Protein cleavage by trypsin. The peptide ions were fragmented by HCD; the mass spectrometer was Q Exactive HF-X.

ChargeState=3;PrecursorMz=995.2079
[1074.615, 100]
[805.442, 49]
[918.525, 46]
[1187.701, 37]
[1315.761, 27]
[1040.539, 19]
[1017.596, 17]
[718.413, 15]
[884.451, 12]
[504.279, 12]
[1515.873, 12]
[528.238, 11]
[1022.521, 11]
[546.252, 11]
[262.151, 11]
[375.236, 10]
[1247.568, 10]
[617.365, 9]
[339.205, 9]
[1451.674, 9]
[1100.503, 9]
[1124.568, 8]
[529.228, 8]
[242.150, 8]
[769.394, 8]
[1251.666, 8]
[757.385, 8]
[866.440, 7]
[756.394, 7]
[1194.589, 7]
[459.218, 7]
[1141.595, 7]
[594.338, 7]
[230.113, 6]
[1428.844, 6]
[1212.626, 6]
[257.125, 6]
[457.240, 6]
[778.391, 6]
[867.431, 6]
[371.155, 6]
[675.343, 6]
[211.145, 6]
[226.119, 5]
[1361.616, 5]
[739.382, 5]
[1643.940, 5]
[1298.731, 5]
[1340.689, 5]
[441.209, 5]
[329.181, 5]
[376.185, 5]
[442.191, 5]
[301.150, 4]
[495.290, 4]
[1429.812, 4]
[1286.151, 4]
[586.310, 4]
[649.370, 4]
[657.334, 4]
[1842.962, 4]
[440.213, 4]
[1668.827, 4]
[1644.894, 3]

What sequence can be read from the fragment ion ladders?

The 3+ precursor ion, m/z 995.2079, has neutral mass 2982.602 Da.

y ladder from the C-terminus, baseline water + proton = 19.018:
y2 262.151: +243.133 = a gap (could be D + K, or R + S, in either order)
y3 375.236: +113.085 = L/I
y4 504.279: +129.043 = E
y5 617.365: +113.086 = L/I
y6 718.413: +101.048 = T
y7 805.442: +87.029 = S
y8 918.525: +113.083 = L/I
y9 1017.596: +99.071 = V
y10 1074.615: +57.019 = G
y11 1187.701: +113.086 = L/I
y12 1315.761: +128.060 = Q
y13 1428.844: +113.083 = L/I
y14 1515.873: +87.029 = S
y15 1643.940: +128.067 = Q
MH+ exceeds the last y ion by 1339.67, corresponding to a gap that this step does not resolve

b ions: N-terminus first, starting mass one proton (1.007):
b2 230.113: +229.106 = a gap (could be Q + T, in either order)
b(n) 459.218: +229.105 = a gap (could be Q + T, in either order)
b(n) 546.252: +87.034 = S
b(n) 756.394: +210.142 = a gap (could be L/I + P, in either order)
b(n) 884.451: +128.057 = Q
b(n) 1040.539: +156.088 = a gap (could be R, or G + V, in either order)
b(n) 1141.595: +101.056 = T
b(n) 1212.626: +71.031 = A
b(n) 1340.689: +128.063 = Q

Result: <gap 229.106><gap 229.105>S<gap 210.142>Q<gap 156.088>TAQQSLQLGVLSTLEL<gap 243.133>, incomplete where a mass is shown. Any L could be I.

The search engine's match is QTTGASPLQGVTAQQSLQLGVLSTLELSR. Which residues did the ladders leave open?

QT weighs 229.106, for the gap of 229.106.
TGA weighs 229.106, for the gap of 229.105.
PL weighs 210.137, for the gap of 210.142.
GV weighs 156.090, for the gap of 156.088.
SR weighs 243.133, for the gap of 243.133.
Calculated mass 2982.599 Da; observed 2982.602 Da.

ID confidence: almost certain, 99%
Marked peaks: 262.151 (y2); 375.236 (y3); 504.279 (y4); 617.365 (y5); 718.413 (y6); 805.442 (y7); 918.525 (y8); 1017.596 (y9); 1074.615 (y10); 1187.701 (y11); 1315.761 (y12); 1428.844 (y13); 1515.873 (y14); 1643.940 (y15); 1298.731 (y25 2+); 230.113 (b2); 459.218 (b5); 546.252 (b6); 756.394 (b8); 884.451 (b9); 1040.539 (b11); 1141.595 (b12); 1212.626 (b13); 1340.689 (b14); 649.370 (y12-H2O 2+); 371.155 (b4-NH3); 441.209 (b5-H2O); 442.191 (b5-NH3); 528.238 (b6-H2O); 529.228 (b6-NH3); 866.440 (b9-H2O); 867.431 (b9-NH3); 1022.521 (b11-H2O); 1124.568 (b12-NH3); 211.145 (int. PL); 242.150 (int. LQ); 257.125 (int. QQ); 301.150 (int. TAQ); 329.181 (int. QSL); 339.205 (int. PLQ); 457.240 (int. QQSL); 495.290 (int. PLQGV)